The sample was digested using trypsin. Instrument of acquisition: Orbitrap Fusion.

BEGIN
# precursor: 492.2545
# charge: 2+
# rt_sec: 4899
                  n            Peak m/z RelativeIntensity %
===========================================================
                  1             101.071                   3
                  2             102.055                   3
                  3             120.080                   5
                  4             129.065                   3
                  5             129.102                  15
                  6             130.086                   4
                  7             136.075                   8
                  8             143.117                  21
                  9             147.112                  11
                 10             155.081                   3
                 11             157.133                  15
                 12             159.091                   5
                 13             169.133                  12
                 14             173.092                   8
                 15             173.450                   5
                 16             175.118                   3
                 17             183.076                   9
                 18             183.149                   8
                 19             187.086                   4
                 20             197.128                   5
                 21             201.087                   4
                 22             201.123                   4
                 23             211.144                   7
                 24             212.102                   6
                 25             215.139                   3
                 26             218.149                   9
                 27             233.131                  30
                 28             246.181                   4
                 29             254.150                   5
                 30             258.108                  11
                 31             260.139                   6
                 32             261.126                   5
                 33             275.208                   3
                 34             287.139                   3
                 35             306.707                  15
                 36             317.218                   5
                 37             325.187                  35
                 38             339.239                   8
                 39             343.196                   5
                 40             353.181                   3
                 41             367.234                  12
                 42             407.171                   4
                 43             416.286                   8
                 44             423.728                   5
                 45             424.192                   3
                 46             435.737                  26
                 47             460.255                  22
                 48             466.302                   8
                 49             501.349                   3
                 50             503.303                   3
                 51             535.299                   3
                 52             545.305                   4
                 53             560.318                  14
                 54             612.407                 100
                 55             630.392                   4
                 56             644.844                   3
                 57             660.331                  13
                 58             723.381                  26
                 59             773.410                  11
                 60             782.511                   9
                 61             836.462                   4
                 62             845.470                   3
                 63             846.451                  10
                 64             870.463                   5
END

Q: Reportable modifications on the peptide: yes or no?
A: Yes, this peptide has oxidation on M1.

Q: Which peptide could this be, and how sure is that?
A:
- M(ox)LYGWVAK, probability 99%

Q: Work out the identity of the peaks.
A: 147.112: y1; 218.149: y2; 317.218: y3; 560.318: y5; 723.381: y6; 836.462: y7; 261.126: b2; 424.192: b3; 129.102: y1-H2O; 130.086: y1-NH3; 201.123: y2-NH3; 197.128: b2-CH4SO; 233.131: a2; 460.255: precursor-CH4SO 2+; 407.171: internal-YGW; 136.075: imm(Y); 159.091: imm(W)
Probable second peptide in the scan: EAGIPVGIVK (2+), giving 201.087: b2; 246.181: y2; 258.108: b3; 416.286: y4; 612.407: y6; 782.511: y8